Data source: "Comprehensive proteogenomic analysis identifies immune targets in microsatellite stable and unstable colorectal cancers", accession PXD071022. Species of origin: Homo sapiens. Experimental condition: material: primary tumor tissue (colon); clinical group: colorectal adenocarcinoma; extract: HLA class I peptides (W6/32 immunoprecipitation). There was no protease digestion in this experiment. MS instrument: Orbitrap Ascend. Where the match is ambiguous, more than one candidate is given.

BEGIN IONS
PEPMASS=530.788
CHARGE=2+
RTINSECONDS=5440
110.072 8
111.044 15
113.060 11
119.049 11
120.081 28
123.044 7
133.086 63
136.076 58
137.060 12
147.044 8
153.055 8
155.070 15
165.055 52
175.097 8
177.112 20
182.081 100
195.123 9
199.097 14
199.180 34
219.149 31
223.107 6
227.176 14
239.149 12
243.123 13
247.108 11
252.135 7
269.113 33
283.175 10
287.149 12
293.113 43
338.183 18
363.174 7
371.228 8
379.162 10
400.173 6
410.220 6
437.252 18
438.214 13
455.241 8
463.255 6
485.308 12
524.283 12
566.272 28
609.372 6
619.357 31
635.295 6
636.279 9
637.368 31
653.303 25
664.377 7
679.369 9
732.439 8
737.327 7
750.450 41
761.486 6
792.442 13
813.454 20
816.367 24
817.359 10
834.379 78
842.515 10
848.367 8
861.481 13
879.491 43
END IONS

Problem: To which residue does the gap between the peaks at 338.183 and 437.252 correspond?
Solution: Gap 99.069: valine (V), residue mass 99.068.

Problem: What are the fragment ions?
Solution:
110.072 immonium H
136.076 immonium Y
182.081 y1
293.113 y2-18
338.183 b3
437.252 b4
524.283 b5
609.372 a6
619.357 b6-18
637.368 b6
732.439 b7-18
750.450 b7
861.481 b8-18
879.491 b8

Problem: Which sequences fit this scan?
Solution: SIHVSLLEY
Confidence: 99%
Alternatives: none

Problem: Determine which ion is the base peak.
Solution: m/z 182.081 corresponds to y1, i.e. the last residue (Y), charge 1+.

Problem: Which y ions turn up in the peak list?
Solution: y1.

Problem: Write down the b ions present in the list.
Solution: b3, b4, b5, b6, b7 and b8.